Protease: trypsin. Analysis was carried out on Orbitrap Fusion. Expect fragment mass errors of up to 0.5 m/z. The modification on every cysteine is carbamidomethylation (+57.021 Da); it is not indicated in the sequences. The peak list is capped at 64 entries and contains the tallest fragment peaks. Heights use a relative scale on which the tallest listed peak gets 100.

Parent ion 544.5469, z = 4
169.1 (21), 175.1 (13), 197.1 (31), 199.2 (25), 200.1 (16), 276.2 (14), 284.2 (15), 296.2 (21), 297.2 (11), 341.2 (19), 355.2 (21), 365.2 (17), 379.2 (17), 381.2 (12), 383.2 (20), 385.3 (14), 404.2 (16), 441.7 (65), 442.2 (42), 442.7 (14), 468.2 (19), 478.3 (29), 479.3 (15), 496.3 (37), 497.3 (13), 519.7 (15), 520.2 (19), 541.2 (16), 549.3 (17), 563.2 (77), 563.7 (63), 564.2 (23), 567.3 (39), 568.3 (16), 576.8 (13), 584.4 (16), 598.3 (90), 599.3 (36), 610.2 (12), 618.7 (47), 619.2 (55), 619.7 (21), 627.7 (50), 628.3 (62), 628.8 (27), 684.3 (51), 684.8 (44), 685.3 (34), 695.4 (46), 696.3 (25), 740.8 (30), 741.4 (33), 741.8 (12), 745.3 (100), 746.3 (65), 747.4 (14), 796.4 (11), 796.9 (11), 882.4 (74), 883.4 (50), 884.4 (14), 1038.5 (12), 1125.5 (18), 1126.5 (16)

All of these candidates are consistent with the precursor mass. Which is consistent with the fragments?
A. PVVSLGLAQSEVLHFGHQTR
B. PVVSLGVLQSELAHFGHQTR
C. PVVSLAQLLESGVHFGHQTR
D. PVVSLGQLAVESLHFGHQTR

Which one? C, PVVSLAQLLESGVHFGHQTR.

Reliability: very high
Ion assignments: 169.1 a2, 175.1 y1, 197.1 b2, 276.2 y2, 296.2 b3, 355.2 a4, 365.2 b4-18, 383.2 b4, 404.2 y3, 441.7 y7^2+, 478.3 b5-18, 496.3 b5, 497.3 b5 isotope, 519.7 y9^2+, 541.2 y4, 549.3 b6-18, 563.2 y10^2+, 567.3 b6, 568.3 b6 isotope, 598.3 y5, 599.3 y5 isotope, 628.3 y11^2+, 684.3 y12^2+, 695.4 b7, 696.3 b7 isotope, 741.4 y13^2+, 745.3 y6, 882.4 y7, 883.4 y7 isotope, 1038.5 y9, 1125.5 y10, 1126.5 y10 isotope